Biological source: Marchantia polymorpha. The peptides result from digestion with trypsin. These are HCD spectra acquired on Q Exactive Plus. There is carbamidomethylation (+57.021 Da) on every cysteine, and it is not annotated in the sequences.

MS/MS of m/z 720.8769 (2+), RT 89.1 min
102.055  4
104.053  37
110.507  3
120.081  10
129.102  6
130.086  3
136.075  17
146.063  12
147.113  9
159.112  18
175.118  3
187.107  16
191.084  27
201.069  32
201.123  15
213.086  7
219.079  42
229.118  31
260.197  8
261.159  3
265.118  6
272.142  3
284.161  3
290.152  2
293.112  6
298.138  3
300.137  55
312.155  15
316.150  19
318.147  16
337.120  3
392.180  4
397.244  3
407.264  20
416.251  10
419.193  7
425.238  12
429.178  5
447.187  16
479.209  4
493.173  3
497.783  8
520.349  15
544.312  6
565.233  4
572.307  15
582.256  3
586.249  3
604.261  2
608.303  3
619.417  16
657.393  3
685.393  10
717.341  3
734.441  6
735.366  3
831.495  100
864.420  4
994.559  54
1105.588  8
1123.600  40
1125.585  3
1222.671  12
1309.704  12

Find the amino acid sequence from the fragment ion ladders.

Precursor m/z 720.8769 at 2+ works out to 1439.739 Da neutral mass.

y-ion ladder, read starting at the C-terminus, from H2O plus a proton (19.018):
y1 147.113: +128.095 = K
y2 260.197: +113.084 = L/I
y3 407.264: +147.067 = F
y4 520.349: +113.085 = L/I
y5 619.417: +99.068 = V
y6 734.441: +115.024 = D
y7 831.495: +97.054 = P
y8 994.559: +163.064 = Y
y9 1123.600: +129.041 = E
y10 1222.671: +99.071 = V
y11 1309.704: +87.033 = S
From the last y ion to the whole peptide (MH+): 131.04 = M

From the N-terminus, the b series, with one proton (1.007) as its origin:
b2 219.079: +218.072 = perhaps A + M(+15.99), or M + S (order unknown)
b3 318.147: +99.068 = V
b4 447.187: +129.040 = E

The peptide comes out as MSVEYPDVLFLK, calculated mass 1439.737 Da. The steps do not tell L from I, so the letters chosen there are not shown by the ladders.

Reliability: almost certain, 99%
Assigned peaks: 147.11 (y1+ +K) | 260.20 (y2+ +L) | 407.26 (y3+ +F) | 520.35 (y4+ +L) | 619.42 (y5+ +V) | 734.44 (y6+ +D) | 831.50 (y7+ +P) | 416.25 (y7++) | 994.56 (y8+ +Y) | 497.78 (y8++) | 1123.60 (y9+ +E) | 1222.67 (y10+ +V) | 1309.70 (y11+ +S) | 219.08 (b2+ +MS) | 318.15 (b3+ +V) | 447.19 (b4+ +E) | 129.10 (y1-H2O+) | 130.09 (y1-NH3+) | 1105.59 (y9-H2O+) | 201.07 (b2-H2O+) | 300.14 (b3-H2O+) | 429.18 (b4-H2O+) | 191.08 (a2+) | 290.15 (a3+) | 419.19 (a4+) | 159.11 (int. SV-CO) | 187.11 (int. SV) | 201.12 (int. VE-CO) | 213.09 (int. PD) | 229.12 (int. VE) | 261.16 (int. LF) | 265.12 (int. EY-CO) | 293.11 (int. EY) | 298.14 (int. SVE-H2O) | 312.16 (int. PDV) | 316.15 (int. SVE) | 392.18 (int. VEY) | 425.24 (int. PDVL) | 479.21 (int. SVEY) | 572.31 (int. PDVLF) | 685.39 (int. PDVLFL) | 102.06 (imm. E) | 104.05 (imm. M) | 120.08 (imm. F) | 136.08 (imm. Y)